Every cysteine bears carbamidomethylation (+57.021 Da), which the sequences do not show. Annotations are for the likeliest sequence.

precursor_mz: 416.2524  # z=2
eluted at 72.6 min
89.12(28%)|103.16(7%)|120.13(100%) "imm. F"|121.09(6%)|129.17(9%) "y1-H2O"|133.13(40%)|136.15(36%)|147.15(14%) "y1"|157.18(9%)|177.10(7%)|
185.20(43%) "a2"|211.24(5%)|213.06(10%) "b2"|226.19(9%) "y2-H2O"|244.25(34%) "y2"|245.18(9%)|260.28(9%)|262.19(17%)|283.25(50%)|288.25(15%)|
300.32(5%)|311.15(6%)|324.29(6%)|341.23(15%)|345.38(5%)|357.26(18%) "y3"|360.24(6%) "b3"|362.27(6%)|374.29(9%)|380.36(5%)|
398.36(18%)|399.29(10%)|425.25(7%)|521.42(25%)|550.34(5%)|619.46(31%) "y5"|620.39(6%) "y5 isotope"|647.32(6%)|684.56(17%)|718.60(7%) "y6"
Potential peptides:
* LVFDLPK | 0.99
Modified residues: none; Elemental formula: C41H66N8O10; Precursor error: +0.1 ppm; Bonds covered: 6 of 6; Source protein: N-acetylmuramoyl-L-alanine amidase (DR_2394, Q9RRU1); Location: 83-89; Protein's organism: Deinococcus radiodurans

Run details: Digestion enzyme: trypsin. The data were collected using HCD fragmentation. Fragments were measured at unit resolution, so match them within 0.5 m/z.